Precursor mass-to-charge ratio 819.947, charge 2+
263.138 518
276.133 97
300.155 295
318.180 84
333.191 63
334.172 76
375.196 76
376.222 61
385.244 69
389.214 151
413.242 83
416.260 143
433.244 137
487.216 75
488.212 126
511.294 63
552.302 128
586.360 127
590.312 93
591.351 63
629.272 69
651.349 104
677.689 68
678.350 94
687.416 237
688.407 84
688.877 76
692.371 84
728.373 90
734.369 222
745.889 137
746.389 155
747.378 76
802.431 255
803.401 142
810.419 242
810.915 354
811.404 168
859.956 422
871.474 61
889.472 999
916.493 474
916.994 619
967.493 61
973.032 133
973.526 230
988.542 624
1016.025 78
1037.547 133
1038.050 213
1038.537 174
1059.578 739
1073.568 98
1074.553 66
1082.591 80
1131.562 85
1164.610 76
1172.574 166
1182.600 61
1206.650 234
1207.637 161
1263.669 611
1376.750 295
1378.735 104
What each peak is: 416.260 (y4) | 586.360 (y6) | 687.416 (y7) | 889.472 (y9) | 988.542 (y10) | 1059.578 (y11) | 1206.650 (y12) | 1263.669 (y13) | 1376.750 (y14) | 688.877 (y14++) | 263.138 (b2) | 376.222 (b3) | 433.244 (b4) | 651.349 (b6) | 276.133 (internal GFA) | 318.180 (internal LGF)
Rank 1: YVLGFAVSDTGIGIAR
Match confidence: near certain
Elemental formula: C75H119N19O22 | Monoisotopic mass: 1637.8777 Da | Intensity explained: 42% | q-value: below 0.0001 | Neutral mass: 1637.879 Da | Residues whose order the peaks leave open: Y1-V2, S8-D9, G11-I12, G13-R16

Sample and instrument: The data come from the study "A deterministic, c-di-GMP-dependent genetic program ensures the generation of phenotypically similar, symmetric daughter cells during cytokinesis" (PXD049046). The sample under study is from Myxococcus xanthus. Recorded for this sample: material: cells; treatment: biotin 100 µM and cephalexin 35 µg/ml; time: 4 h; medium: 1% CTT liquid medium; extract: streptavidin enrichment of biotinylated proteins, on-bead tryptic digest. Protease: trypsin. Fragmentation: HCD; instrument: Orbitrap Exploris 480.